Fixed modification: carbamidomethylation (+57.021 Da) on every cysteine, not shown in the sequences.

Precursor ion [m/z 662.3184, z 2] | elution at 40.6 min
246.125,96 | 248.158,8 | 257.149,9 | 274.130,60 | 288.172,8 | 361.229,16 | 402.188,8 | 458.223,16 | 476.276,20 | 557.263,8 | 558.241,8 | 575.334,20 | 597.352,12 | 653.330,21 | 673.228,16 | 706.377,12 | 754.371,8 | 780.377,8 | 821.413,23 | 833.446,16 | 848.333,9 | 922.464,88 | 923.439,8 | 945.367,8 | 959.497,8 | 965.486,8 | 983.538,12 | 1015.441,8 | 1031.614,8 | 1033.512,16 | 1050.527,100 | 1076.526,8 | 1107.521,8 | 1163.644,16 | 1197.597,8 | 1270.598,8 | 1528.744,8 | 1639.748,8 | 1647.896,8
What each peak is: 246.125 = a2, 248.158 = y2, 288.172 = y5++, 402.188 = b3, 476.276 = y4, 575.334 = y5, 706.377 = y6, 821.413 = y7, 922.464 = y8, 945.367 = b8-H2O, 1033.512 = y9-NH3, 1050.527 = y9
Likeliest peptide: CLQTDMVDITK
ID confidence: very high
PTMs: only the fixed ones; Molecular formula: C54H94N14O20S2; Intensity explained: 55%; Backbone bonds with an ion: 7 of 10; Protein match: N-acetyltransferase 8F1 (Nat8f1, Q9JIZ0); Residues: 89-99; Neutral mass: 1322.622 Da; Residues the ladder does not order: C1-L2, D8-I9, T10-K11

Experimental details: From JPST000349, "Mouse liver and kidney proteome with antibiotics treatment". This sample is of Mus musculus origin. Proteins were proteolysed with trypsin. Analysis was carried out on TripleTOF 5600.